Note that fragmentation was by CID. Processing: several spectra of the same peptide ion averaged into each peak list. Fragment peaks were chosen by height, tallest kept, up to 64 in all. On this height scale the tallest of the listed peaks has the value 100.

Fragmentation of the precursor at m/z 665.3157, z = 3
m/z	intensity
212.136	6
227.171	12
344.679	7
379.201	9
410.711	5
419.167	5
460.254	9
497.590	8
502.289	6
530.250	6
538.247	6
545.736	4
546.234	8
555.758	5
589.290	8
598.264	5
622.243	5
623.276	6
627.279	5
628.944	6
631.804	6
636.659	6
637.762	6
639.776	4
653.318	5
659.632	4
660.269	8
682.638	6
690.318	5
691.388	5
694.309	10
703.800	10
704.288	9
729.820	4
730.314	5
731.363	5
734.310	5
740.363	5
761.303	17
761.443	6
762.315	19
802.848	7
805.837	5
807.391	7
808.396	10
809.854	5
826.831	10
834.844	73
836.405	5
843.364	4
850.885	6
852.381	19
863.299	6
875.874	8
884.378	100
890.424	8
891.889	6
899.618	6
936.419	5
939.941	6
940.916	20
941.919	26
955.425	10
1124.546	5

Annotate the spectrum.
mz,ion
884.378,y15 2+
834.844,y14 2+
940.916,y16 2+
852.381,y15-CH4SO 2+
761.303,y13 2+
227.171,b2
703.800,y12 2+
694.309,y6
379.201,y3
890.424,y8-CH4SO
875.874,y15-NH3 2+
546.234,y9 2+
802.848,y14-CH4SO 2+
807.391,y7
623.276,y5
936.419,y8-H2O
659.632,prec-NH3 3+

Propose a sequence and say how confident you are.
ILVFDEADHM(ox)LAEDGFR
Confidence: very strong, 99%

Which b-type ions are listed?
b2.

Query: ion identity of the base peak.
You are looking at y15 2+ at m/z 884.378, which corresponds to the last 15 residues (VFDEADHMLAEDGFR), charge 2+.